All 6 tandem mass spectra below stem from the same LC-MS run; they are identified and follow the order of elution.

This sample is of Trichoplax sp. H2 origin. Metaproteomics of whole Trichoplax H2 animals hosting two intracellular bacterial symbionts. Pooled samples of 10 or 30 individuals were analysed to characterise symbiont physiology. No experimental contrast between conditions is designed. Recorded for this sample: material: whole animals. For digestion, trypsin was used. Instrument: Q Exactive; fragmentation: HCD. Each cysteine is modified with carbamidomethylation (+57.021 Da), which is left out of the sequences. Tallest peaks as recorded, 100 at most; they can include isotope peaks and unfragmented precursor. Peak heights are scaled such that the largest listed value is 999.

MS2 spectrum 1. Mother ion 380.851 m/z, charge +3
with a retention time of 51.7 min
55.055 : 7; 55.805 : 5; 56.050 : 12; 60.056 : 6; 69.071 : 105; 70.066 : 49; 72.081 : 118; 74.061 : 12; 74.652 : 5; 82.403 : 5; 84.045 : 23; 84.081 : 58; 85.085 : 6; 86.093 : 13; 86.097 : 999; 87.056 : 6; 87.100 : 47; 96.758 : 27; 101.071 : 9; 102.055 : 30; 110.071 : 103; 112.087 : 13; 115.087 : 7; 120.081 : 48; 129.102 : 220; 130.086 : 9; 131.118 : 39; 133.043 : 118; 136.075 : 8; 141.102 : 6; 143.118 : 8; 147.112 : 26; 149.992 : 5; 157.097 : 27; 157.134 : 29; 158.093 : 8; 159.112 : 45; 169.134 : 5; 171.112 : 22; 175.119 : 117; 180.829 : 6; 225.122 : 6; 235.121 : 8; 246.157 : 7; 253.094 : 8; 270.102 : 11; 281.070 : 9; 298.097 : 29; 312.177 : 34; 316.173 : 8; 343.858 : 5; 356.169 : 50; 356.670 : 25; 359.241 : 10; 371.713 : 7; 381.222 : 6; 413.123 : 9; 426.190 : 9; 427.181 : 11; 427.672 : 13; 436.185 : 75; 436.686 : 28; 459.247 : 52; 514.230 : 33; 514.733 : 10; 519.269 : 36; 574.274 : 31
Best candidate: IGVCHDFHR
Confidence: 99%
Mods: only the fixed ones | Elemental formula: C49H73N17O13S | Monoisotopic mass: 1139.5294 Da | Bond coverage: 8 of 8 | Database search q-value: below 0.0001
Identified fragments: 175.119 [y1] | 312.177 [y2] | 459.247 [y3] | 574.274 [y4] | 356.169 [y5^2] | 436.185 [y6^2] | 514.230 [y8^2] | 171.112 [b2] | 158.093 [y1-NH3] | 427.181 [y6-H2O^2] | 427.672 [y6-NH3^2] | 143.118 [a2] | 129.102 [internal-GV-CO] | 157.097 [internal-GV] | 253.094 [internal-HD] | 270.102 [internal-CH-CO] | 298.097 [internal-CH] | 413.123 [internal-CHD] | 72.081 [Imm-V] | 86.097 [Imm-L/I] | 110.071 [Imm-H] | 112.087 [Imm-R-NH3] | 120.081 [Imm-F] | 133.043 [Imm-C(cam)] | 87.100 [Imm-L/I isotope] | 356.670 [y5^2 isotope] | 436.686 [y6^2 isotope] | 514.733 [y8^2 isotope]

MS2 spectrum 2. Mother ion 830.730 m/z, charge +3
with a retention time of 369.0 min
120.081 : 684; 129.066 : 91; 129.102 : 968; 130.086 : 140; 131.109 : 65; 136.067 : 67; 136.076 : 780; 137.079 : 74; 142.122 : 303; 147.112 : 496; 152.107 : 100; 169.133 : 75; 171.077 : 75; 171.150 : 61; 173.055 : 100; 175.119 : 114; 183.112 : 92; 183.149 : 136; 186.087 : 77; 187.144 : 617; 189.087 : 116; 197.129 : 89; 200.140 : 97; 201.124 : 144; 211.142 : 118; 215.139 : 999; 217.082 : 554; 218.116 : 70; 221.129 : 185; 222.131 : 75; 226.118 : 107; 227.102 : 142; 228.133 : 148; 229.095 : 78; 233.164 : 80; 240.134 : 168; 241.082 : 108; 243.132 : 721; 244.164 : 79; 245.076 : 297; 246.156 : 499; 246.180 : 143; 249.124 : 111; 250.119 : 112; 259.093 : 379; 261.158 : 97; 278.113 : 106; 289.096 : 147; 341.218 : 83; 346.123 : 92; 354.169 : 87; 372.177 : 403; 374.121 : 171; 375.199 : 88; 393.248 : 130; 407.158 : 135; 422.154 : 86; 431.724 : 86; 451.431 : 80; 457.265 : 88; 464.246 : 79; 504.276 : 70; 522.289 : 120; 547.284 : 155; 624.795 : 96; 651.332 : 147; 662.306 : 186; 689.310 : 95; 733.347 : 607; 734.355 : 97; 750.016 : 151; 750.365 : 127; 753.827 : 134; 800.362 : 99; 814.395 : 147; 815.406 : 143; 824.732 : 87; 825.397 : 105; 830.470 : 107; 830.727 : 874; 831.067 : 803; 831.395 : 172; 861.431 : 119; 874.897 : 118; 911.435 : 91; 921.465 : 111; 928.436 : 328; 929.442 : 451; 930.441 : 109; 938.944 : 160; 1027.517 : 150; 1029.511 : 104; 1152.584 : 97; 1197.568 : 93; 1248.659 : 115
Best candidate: LEELEKELEEEEEKADTAEAR
Confidence: 99%
Mods: none | Elemental formula: C103H168N26O45 | Monoisotopic mass: 2489.1657 Da | Bond coverage: 14 of 20 | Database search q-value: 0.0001
Identified fragments: 175.119 [y1] | 246.156 [y2] | 375.199 [y3] | 547.284 [y5] | 662.306 [y6] | 733.347 [y7] | 861.431 [y8] | 624.795 [y11^2] | 689.310 [y12^2] | 753.827 [y13^2] | 874.897 [y15^2] | 938.944 [y16^2] | 750.016 [y19^3] | 243.132 [b2] | 372.177 [b3] | 354.169 [b3-H2O] | 215.139 [a2] | 824.732 [parent-H2O^3] | 830.727 [parent^3] | 734.355 [y7 isotope] | 831.067 [parent^3 isotope] | 831.395 [parent^3 2nd isotope]

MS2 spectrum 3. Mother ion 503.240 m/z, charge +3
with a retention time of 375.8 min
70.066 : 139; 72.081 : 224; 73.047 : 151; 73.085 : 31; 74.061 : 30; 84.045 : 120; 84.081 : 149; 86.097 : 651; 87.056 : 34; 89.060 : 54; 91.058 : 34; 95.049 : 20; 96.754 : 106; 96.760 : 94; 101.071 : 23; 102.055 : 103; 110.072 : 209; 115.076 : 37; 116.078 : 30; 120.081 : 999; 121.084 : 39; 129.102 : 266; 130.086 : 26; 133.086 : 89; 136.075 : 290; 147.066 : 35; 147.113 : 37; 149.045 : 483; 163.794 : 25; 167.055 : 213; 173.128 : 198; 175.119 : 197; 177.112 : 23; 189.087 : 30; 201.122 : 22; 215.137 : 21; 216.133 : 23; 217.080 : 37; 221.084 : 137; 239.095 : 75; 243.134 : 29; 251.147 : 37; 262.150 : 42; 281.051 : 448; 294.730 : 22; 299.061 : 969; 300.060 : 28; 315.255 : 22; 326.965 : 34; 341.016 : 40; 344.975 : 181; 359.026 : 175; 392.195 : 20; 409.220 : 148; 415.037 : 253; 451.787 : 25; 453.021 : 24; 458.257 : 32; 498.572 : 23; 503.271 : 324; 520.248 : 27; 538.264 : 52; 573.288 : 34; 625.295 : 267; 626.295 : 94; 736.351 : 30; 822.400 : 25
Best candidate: SKIEDYFSEFSR
Confidence: 99%
Mods: none | Elemental formula: C68H98N16O23 | Monoisotopic mass: 1506.6991 Da | Bond coverage: 9 of 11 | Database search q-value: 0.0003
Identified fragments: 175.119 [y1] | 262.150 [y2] | 409.220 [y3] | 538.264 [y4] | 625.295 [y5] | 216.133 [b2] | 458.257 [b4] | 573.288 [b5] | 736.351 [b6] | 392.195 [y3-NH3] | 520.248 [y4-H2O] | 84.045 [Imm-E-H2O] | 84.081 [Imm-K-NH3] | 86.097 [Imm-L/I] | 102.055 [Imm-E] | 120.081 [Imm-F] | 136.075 [Imm-Y] | 121.084 [Imm-F isotope] | 626.295 [y5 isotope]

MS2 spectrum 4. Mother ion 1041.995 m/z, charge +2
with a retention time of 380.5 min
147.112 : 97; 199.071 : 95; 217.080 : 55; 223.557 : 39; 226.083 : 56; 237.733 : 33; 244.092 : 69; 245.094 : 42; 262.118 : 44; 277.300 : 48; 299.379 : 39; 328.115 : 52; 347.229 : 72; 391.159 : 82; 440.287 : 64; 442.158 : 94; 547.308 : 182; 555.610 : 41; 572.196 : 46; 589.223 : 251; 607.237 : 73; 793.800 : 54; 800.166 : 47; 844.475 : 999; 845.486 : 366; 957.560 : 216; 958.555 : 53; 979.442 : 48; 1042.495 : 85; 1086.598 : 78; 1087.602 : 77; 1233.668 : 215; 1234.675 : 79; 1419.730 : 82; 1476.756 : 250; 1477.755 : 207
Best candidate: ESENFGGEFEIPSIAESLK
Confidence: 99%
Mods: none | Elemental formula: C92H139N21O34 | Monoisotopic mass: 2081.9793 Da | Bond coverage: 10 of 18 | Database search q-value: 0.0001
Identified fragments: 147.112 [y1] | 347.229 [y3] | 547.308 [y5] | 844.475 [y8] | 957.560 [y9] | 1086.598 [y10] | 1233.668 [y11] | 1419.730 [y13] | 1476.756 [y14] | 217.080 [b2] | 607.237 [b5] | 199.071 [b2-H2O] | 328.115 [b3-H2O] | 442.158 [b4-H2O] | 589.223 [b5-H2O] | 226.083 [internal-EN-H2O] | 244.092 [internal-EN] | 262.118 [internal-NF] | 391.159 [internal-ENF] | 845.486 [y8 isotope] | 958.555 [y9 isotope] | 1087.602 [y10 isotope] | 1234.675 [y11 isotope] | 1477.755 [y14 isotope]

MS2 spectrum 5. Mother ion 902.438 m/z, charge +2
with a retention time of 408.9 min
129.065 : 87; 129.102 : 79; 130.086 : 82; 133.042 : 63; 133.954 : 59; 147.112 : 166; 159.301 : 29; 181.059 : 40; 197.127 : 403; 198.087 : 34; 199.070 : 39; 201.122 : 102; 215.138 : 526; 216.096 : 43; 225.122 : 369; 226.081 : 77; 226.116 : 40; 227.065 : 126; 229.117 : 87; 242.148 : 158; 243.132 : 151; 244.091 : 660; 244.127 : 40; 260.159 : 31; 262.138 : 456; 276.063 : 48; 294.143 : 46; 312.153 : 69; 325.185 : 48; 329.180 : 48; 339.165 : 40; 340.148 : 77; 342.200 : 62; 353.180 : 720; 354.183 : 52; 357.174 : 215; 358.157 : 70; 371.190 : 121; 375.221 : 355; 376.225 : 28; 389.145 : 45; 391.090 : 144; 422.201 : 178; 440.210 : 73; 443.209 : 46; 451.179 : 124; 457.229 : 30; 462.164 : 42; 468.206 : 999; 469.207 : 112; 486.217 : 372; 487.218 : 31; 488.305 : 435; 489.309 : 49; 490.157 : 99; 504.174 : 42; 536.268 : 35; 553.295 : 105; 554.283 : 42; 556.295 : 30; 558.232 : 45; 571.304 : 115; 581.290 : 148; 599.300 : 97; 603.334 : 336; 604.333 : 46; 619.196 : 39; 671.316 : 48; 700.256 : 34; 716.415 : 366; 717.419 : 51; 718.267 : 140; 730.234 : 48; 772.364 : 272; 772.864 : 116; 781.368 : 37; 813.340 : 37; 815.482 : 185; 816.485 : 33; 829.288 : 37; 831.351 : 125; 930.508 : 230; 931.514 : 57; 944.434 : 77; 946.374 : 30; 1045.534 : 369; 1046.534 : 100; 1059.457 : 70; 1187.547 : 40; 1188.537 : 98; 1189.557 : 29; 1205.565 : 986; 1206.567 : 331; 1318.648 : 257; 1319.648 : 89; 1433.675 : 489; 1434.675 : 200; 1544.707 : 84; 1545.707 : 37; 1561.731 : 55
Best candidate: ELQDICDDVLDLLDK
Confidence: 99%
Mods: only the fixed ones | Elemental formula: C76H126N18O30S | Monoisotopic mass: 1802.8608 Da | Bond coverage: 13 of 14 | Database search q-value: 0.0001
Identified fragments: 147.112 [y1] | 262.138 [y2] | 375.221 [y3] | 488.305 [y4] | 603.334 [y5] | 716.415 [y6] | 815.482 [y7] | 930.508 [y8] | 1045.534 [y9] | 1205.565 [y10] | 1318.648 [y11] | 1433.675 [y12] | 1561.731 [y13] | 781.368 [y13^2] | 243.132 [b2] | 371.190 [b3] | 486.217 [b4] | 599.300 [b5] | 129.102 [y1-H2O] | 130.086 [y1-NH3] | 244.127 [y2-H2O] | 1187.547 [y10-H2O] | 1188.537 [y10-NH3] | 1544.707 [y13-NH3] | 772.364 [y13-H2O^2] | 225.122 [b2-H2O] | 353.180 [b3-H2O] | 468.206 [b4-H2O] | 581.290 [b5-H2O] | 215.138 [a2] | 571.304 [a5] | 201.122 [internal-DI-CO] | 216.096 [internal-QD-CO] | 229.117 [internal-DI] | 242.148 [internal-LQ] | 244.091 [internal-QD] | 276.063 [internal-CD] | 342.200 [internal-LDL] | 357.174 [internal-LQD] | 389.145 [internal-DIC] | 391.090 [internal-CDD] | 443.209 [internal-DDVL] | 457.229 [internal-DLLD] | 490.157 [internal-CDDV] | 504.174 [internal-DICD] | 133.042 [Imm-C(cam)] | 354.183 [b3-H2O isotope] | 376.225 [y3 isotope] | 469.207 [b4-H2O isotope] | 487.218 [b4 isotope] | 489.309 [y4 isotope] | 604.333 [y5 isotope] | 717.419 [y6 isotope] | 772.864 [y13-H2O^2 isotope] | 816.485 [y7 isotope] | 931.514 [y8 isotope] | 1046.534 [y9 isotope] | 1206.567 [y10 isotope] | 1319.648 [y11 isotope] | 1434.675 [y12 isotope] | 1545.707 [y13-NH3 isotope]

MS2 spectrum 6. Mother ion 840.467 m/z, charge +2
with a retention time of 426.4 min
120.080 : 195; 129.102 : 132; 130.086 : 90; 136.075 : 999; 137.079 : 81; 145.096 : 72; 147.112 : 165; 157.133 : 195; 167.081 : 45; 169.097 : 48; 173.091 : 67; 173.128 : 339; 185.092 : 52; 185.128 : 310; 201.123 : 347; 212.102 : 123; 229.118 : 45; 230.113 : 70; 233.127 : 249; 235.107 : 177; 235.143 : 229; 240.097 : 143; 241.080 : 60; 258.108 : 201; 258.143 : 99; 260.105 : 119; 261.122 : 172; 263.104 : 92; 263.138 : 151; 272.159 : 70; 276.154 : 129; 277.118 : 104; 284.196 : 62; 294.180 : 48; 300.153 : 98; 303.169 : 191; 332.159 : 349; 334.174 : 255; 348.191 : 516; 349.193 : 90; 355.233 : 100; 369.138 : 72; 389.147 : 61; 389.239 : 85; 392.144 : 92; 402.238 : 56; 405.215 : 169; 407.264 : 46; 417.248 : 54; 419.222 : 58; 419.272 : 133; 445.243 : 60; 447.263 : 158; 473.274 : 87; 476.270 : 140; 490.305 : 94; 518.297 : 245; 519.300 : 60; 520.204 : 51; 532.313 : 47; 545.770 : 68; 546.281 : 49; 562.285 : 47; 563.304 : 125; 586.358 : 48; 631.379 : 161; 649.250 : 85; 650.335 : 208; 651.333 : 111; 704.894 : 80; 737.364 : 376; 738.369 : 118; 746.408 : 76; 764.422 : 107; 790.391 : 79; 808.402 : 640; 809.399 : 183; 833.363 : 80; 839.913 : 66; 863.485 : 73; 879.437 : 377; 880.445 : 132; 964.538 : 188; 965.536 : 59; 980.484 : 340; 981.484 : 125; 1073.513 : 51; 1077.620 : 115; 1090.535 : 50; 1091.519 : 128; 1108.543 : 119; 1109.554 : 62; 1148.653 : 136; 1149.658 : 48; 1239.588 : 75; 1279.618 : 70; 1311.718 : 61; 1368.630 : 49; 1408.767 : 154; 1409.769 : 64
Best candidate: SLAPYAITVIEDLFK
Confidence: 99%
Mods: none | Elemental formula: C80H126N16O23 | Monoisotopic mass: 1678.9182 Da | Bond coverage: 11 of 14 | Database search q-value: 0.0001
Identified fragments: 147.112 [y1] | 294.180 [y2] | 407.264 [y3] | 764.422 [y6] | 863.485 [y7] | 964.538 [y8] | 1077.620 [y9] | 1148.653 [y10] | 1311.718 [y11] | 1408.767 [y12] | 704.894 [y12^2] | 201.123 [b2] | 272.159 [b3] | 129.102 [y1-H2O] | 130.086 [y1-NH3] | 746.408 [y6-H2O] | 173.128 [a2] | 332.159 [internal-APY] | 445.243 [internal-LAPY] | 120.080 [Imm-F] | 136.075 [Imm-Y] | 137.079 [Imm-Y isotope] | 965.536 [y8 isotope] | 1149.658 [y10 isotope] | 1409.769 [y12 isotope]
Further peaks fit a co-eluting peptide: LAYVALDFEQEMQTAASSSSLEK, 3+, precursor 840.07. Ions: 185.128 [b2] | 276.154 [y2] | 348.191 [b3] | 389.239 [y3] | 476.270 [y4] | 518.297 [b5] | 563.304 [y5] | 631.379 [b6] | 650.335 [y6] | 737.364 [y7] | 808.402 [y8] | 879.437 [y9] | 980.484 [y10] | 1108.543 [y11] | 1239.588 [y12] | 1279.618 [b11] | 1368.630 [y13]